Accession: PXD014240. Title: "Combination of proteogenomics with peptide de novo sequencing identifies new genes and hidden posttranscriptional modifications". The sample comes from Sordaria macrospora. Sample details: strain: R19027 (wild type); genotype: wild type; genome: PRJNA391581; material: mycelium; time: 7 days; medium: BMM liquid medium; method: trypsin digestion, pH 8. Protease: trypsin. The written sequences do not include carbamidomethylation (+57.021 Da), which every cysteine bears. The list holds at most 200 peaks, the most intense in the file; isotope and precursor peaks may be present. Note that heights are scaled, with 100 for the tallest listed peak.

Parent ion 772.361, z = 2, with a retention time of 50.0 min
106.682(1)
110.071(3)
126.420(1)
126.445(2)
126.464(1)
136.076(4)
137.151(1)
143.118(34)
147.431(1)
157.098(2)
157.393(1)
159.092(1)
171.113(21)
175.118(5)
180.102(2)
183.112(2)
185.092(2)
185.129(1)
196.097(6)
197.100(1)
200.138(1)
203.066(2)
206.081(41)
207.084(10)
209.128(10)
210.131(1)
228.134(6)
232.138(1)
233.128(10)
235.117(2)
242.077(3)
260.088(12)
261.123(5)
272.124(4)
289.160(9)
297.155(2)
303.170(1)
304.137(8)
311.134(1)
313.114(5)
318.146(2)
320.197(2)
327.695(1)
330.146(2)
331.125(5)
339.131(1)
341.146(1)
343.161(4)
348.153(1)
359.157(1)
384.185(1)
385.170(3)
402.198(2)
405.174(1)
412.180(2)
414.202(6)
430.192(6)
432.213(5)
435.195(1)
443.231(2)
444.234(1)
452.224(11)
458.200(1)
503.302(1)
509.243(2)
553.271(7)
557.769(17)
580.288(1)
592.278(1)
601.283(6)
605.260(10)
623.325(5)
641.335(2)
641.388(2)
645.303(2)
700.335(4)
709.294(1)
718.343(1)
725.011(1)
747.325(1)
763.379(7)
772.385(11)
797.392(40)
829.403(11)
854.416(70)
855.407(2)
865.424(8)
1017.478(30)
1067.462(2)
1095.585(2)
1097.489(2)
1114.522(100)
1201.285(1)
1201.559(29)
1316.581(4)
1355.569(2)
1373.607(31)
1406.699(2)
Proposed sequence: AVGDSPYGPFTYGGR - almost certain
Chemical formula: C70H98N18O22; Intensity explained: 70%; Bond coverage: 13 of 14; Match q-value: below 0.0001; From protein: Xylosidase/arabinosidase (SMACR_06817, A0A8S8ZLJ4)
Annotated peaks: imm. Y 136.076, a2 143.118, int VG 157.098, b2 171.113, y1 175.118, int SP 185.092, a3 200.138, int DS 203.066, b3 228.134, y2 232.138, int PY-CO 233.128, int GDS-H2O 242.077, int GDS 260.088, int PY 261.123, int VGD 272.124, y3 289.160, int PYG 318.146, int SPY-H2O 330.146, b4 343.161, int SPY 348.153, int VGDS 359.157, a5 402.198, int SPYG 405.174, b5-H2O 412.180, b5 430.192, y4-NH3 435.195, y4 452.224, y9^2 509.243, y5 553.271, y10^2 557.769, y11-H2O^2 592.278, y11^2 601.283, y6 700.335, b8 747.325, y7 797.392, y8 854.416, y9 1017.478, y10 1114.522, y11 1201.559, y12 1316.581, y13 1373.607